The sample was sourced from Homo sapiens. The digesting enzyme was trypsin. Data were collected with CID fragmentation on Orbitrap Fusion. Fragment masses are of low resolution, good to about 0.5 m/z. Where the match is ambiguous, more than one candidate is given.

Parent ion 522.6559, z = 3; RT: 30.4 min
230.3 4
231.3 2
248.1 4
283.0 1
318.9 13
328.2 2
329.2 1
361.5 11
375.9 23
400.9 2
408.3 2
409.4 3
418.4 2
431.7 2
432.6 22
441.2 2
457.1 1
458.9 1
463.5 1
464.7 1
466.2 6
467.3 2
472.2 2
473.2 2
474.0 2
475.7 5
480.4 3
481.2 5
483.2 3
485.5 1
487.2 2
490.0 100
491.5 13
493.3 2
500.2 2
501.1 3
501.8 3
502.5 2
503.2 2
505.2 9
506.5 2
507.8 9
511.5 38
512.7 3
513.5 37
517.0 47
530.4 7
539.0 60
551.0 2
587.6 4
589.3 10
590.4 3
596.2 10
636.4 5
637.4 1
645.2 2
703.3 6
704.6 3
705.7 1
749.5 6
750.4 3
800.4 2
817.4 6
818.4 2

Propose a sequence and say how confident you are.
[TMT6plex]-VHK[Acetyl]INNVNK[TMT6plex] - high

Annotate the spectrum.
{"318.9": "b3 2+", "409.4": "y5 2+", "432.6": "b5 2+", "466.2": "b2", "467.3": "b2 13C", "473.2": "y2-NH3", "490.0": "y2", "517.0": "precursor-H2O 3+", "539.0": "b7 2+", "589.3": "y3", "590.4": "y3 13C", "596.2": "b8 2+", "636.4": "b3", "637.4": "b3 13C", "703.3": "y4", "749.5": "b4", "750.4": "b4 13C", "817.4": "y5", "818.4": "y5 13C"}

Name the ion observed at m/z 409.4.
Identity of m/z 409.4: y5 2+ - the last 5 residues (NNVNK), charge 2+.

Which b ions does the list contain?
b2, b3, b4, b5, b7 and b8.

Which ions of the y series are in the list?
y2, y3, y4 and y5.